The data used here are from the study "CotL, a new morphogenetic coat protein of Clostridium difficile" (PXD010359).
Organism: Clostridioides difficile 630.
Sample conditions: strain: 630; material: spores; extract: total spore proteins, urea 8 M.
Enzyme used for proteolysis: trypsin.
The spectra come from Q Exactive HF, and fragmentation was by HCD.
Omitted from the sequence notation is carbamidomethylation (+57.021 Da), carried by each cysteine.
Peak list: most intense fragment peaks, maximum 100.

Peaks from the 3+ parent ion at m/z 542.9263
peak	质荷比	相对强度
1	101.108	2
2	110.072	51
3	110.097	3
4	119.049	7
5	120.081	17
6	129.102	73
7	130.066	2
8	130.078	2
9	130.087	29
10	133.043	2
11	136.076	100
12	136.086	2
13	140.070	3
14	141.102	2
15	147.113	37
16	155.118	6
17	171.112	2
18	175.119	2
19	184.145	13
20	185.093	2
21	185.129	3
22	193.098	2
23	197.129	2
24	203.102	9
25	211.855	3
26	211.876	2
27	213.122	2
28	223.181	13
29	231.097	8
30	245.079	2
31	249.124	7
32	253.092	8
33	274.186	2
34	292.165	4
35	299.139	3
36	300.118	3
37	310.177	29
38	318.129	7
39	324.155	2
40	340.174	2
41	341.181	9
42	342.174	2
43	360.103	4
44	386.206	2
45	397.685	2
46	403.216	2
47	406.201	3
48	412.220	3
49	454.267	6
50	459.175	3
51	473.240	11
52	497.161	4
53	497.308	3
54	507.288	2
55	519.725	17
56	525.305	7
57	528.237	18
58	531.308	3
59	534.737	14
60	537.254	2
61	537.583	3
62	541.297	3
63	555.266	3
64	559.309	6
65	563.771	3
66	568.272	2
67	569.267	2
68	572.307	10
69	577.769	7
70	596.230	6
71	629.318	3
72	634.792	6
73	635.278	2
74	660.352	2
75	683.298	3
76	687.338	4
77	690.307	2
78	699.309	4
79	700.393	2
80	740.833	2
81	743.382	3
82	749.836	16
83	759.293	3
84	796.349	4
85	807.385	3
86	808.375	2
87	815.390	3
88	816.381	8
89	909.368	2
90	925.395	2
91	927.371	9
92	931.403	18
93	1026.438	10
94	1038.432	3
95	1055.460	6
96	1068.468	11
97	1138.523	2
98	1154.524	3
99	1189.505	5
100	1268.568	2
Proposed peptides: {"KTESLHDEDVYYK": "confident, 99%"}
Modified residues: none
Elemental formula: C72H107N17O26
Theoretical neutral mass: 1625.7573 Da
Error: -0.2 ppm
Cleavages seen: 11 of 12
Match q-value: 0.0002
Protein match: Vitamin B12-dependent ribonucleotide reductase (CD630_12610, Q18BC3)
Stretches of unproven order: S4-L5
Peak identities: y1 at 147.11; y2 at 310.18; y3 at 473.24; y4 at 572.31; y5 at 687.34; y6 at 816.38; y7 at 931.40; y8 at 1068.47; y8++ at 534.74; y10 at 1268.57; y10++ at 634.79; y11++ at 699.31; y12++ at 749.84; b5 at 559.31; b7++ at 406.20; b9 at 1055.46; b9++ at 528.24; b10 at 1154.52; b10++ at 577.77; b12++ at 740.83; y1-H2O at 129.10; y1-NH3 at 130.09; y2-H2O at 292.17; y11-H2O++ at 690.31; b2-NH3 at 213.12; b3-H2O at 341.18; b5-H2O at 541.30; b6-NH3++ at 340.17; b7-NH3++ at 397.69; b9-NH3 at 1038.43; b9-NH3++ at 519.73; a1 at 101.11; parent-NH3+++ at 537.25; internal-TE-CO at 203.10; internal-TE at 231.10; internal-DE at 245.08; internal-HD at 253.09; internal-TES-H2O at 300.12; internal-TES at 318.13; internal-DED at 360.10; internal-DEDV at 459.18; internal-HDED at 497.16; Imm-H at 110.07; Imm-Y at 136.08